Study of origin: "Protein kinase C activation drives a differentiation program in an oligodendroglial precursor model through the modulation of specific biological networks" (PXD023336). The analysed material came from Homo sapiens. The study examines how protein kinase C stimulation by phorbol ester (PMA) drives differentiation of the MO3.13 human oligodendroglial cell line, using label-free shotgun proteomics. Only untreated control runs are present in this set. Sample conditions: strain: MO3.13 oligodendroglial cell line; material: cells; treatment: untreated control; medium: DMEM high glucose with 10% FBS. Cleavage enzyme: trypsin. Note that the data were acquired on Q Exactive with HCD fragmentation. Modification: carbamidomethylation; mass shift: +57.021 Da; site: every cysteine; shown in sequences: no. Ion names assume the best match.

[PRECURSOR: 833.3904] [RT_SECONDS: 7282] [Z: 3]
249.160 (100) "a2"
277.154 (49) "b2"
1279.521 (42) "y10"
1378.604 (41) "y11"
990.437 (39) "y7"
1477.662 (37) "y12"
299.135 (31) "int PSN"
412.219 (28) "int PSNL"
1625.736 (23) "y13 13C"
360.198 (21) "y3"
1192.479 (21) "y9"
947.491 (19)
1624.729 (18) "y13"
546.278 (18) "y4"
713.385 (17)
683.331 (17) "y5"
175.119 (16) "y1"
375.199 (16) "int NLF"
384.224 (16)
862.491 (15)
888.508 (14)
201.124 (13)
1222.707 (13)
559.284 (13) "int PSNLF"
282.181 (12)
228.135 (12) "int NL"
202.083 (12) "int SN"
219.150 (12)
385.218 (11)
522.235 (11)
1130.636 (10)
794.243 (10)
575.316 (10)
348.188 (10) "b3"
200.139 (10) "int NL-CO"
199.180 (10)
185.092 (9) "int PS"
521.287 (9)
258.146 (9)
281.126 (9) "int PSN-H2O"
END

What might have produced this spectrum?
1. YLADPSNLFVVSSDFCHWGQR 99%

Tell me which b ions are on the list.
b2 and b3.

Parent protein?
Protein MEMO1 (MEMO1, Q9Y316), residues 176 to 196.

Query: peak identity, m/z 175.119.
Peak m/z 175.119 -> y1: the last residue (R), charge 1+.